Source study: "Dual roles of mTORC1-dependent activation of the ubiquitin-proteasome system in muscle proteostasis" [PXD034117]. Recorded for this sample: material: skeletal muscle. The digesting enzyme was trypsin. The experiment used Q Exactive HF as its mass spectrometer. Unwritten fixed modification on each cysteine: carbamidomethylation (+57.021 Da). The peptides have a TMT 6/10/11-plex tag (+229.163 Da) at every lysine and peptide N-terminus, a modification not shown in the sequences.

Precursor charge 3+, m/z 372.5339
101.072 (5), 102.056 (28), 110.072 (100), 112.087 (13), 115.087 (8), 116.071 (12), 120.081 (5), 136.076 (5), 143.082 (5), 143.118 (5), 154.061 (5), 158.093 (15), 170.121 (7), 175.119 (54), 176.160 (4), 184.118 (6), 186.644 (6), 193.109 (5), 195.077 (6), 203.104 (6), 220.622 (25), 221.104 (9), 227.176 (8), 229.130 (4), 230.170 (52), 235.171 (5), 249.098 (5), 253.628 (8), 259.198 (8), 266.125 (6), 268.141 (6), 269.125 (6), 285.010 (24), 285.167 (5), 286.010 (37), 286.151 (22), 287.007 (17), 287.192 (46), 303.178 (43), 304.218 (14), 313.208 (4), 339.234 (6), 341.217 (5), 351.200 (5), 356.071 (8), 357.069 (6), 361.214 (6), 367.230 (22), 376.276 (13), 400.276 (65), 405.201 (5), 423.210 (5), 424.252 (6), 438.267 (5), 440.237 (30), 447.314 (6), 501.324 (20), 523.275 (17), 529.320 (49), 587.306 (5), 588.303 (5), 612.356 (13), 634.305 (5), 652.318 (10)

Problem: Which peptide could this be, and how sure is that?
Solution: GIEM[Oxidation]HQR (0.99)

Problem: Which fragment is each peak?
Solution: 101.07 imm Q; 102.06 imm E; 110.07 imm H; 112.09 imm R-NH3; 158.09 y1-NH3; 175.12 y1; 220.62 y3^2+; 230.17 intact tag; 259.20 a1; 266.13 int. HQ; 285.17 y2-H2O; 286.15 y2-NH3; 287.19 b1; 303.18 y2; 351.20 parent-CH4SO^3+; 400.28 b2; 423.21 y3-NH3; 440.24 y3; 501.32 a3; 523.28 y4-CH4SO; 529.32 b3; 612.36 b4-CH4SO; 652.32 y5-CH4SO

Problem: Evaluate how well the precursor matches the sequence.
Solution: Referenced to the computed m/z of 372.5325, the error is +3.8 ppm.

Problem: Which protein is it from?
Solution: Etoposide-induced protein 2.4 (Ei24, Q61070), residues 225 to 231.